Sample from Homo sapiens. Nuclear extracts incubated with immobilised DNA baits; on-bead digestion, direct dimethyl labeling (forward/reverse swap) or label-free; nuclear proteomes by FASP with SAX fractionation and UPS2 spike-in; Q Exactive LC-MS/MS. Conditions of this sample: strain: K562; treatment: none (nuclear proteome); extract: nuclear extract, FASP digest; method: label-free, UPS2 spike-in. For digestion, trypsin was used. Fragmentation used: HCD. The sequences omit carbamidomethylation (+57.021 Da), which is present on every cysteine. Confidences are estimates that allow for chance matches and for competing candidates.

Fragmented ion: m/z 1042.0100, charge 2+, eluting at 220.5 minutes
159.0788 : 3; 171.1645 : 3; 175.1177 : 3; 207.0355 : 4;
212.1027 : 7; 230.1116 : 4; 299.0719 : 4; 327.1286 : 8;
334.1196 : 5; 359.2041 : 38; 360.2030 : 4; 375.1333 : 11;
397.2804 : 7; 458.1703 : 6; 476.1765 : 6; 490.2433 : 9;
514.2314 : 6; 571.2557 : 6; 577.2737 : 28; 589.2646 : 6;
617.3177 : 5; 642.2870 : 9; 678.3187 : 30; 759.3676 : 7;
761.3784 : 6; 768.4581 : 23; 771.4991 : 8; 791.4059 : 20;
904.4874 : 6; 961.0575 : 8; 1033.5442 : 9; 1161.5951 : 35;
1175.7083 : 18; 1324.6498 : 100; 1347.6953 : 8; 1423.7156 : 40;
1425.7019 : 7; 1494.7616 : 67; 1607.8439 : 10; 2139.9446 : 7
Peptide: MDQTLAVYQQ[Deamidated]ILTSMPSR [good, 90%] or MDQTLAVYQ[Deamidated]QILTSMPSR [speculative, 10%]
The site of the modification is ambiguous.
Modifications: deamidation on Q10 | Elemental formula: C89H147N23O30S2 | Matched intensity: 77% | From protein: Leptin (LEP, P41159) | Position in protein: 75-92 | Neutral mass: 2082.005 Da | Residues whose order the peaks leave open: M1-Q3, P16-S17
Peak identities (best match): 1324.6498 = y11 | 1494.7616 = y13 | 1423.7156 = y12 | 359.2041 = y3 | 1161.5951 = y10 | 678.3187 = y6 | 577.2737 = y5 | 791.4059 = y7 | 375.1333 = b3 | 1607.8439 = y14 | 490.2433 = y4 | 642.2870 = b6-H2O | 1033.5442 = y9 | 759.3676 = b7 | 212.1027 = QT-H2O internal | 571.2557 = b5-H2O | 904.4874 = y8 | 589.2646 = b5 | 458.1703 = b4-H2O | 476.1765 = b4 | 230.1116 = QT internal | 175.1177 = y1